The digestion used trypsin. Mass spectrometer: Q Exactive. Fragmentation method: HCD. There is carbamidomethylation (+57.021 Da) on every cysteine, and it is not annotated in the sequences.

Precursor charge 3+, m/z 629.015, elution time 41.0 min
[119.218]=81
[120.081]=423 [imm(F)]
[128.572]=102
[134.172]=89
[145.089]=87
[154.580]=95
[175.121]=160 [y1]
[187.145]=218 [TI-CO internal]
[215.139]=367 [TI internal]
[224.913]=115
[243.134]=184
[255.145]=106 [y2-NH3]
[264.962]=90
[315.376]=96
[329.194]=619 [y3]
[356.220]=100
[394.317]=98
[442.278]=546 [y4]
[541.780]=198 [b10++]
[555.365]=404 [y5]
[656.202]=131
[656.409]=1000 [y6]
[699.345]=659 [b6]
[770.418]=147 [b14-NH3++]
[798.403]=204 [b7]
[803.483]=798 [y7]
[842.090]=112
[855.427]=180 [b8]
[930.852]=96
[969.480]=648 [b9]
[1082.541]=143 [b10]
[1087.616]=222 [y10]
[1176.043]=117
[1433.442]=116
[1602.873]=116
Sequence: LRDNEAVGNLFTILGPR
Posterior probability: 0.99
Other contenders: none found
Modifications: none | Calculated mass: 1884.0217 Da | Intensity explained: 79% | Cleavages seen: 10 of 16 | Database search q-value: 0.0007 | Observed mass: 1884.023 Da